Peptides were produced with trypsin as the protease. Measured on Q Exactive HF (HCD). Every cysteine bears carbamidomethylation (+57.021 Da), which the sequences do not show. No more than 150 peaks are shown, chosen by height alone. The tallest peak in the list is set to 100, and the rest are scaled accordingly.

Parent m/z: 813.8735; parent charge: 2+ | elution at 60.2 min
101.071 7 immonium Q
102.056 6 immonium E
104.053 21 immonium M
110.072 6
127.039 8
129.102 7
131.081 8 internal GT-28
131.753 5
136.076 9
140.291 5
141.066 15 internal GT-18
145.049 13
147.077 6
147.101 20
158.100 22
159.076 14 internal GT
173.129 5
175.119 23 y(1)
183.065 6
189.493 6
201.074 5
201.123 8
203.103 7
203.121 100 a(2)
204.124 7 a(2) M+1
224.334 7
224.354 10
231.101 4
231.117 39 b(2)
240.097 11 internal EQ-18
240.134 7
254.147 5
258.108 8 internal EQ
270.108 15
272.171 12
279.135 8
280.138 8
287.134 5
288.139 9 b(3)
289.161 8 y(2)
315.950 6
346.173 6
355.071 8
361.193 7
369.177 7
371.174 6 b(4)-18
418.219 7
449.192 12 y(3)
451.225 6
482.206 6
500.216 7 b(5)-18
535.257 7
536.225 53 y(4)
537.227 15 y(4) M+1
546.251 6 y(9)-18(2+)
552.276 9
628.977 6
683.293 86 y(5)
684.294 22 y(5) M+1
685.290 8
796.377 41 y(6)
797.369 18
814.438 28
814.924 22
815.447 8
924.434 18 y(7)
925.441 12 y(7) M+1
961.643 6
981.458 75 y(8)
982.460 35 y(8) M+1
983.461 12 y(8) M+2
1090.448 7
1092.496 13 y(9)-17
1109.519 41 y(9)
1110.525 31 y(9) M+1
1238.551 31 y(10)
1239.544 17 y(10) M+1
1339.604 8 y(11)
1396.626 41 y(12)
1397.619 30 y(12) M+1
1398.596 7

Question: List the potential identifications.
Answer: MVGTEQGQIFSCNR - firm, 99%

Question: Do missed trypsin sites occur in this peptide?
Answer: No missed cleavages.

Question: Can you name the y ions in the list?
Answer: y1, y2, y3, y4, y5, y6, y7, y8, y9, y10, y11 and y12.

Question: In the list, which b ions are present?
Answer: b2 and b3.

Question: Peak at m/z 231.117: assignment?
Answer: Ion b(2) is the peak at m/z 231.117: the first 2 residues (MV), charge 1+.